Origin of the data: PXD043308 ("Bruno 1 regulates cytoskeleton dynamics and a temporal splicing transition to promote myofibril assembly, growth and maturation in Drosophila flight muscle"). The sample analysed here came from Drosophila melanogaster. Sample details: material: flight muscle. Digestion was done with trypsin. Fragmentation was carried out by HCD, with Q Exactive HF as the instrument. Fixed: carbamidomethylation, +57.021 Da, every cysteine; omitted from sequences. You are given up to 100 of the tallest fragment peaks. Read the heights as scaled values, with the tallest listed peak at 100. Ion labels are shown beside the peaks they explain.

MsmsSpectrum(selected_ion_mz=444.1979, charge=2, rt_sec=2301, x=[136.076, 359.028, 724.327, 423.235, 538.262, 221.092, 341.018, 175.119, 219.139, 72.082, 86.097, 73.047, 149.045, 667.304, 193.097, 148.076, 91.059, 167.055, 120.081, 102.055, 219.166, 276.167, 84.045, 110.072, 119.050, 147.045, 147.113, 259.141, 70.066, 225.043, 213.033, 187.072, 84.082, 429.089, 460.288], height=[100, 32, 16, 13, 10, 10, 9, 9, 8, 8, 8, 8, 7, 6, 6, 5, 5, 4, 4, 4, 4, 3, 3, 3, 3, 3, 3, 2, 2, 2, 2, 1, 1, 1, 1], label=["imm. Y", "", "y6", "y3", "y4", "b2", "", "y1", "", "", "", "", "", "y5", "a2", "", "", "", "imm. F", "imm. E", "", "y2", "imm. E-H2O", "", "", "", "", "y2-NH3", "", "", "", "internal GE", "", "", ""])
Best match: YGEDFTR
Probability: 99%
Competing matches: none found
Modifications: none
Error: -1.0 ppm
Matched intensity: 62%
Bond coverage: 6 of 6
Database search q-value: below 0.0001
From protein: Titin (sls, Q9I7U4)
Residues: 3211-3217
Taxon: Drosophila melanogaster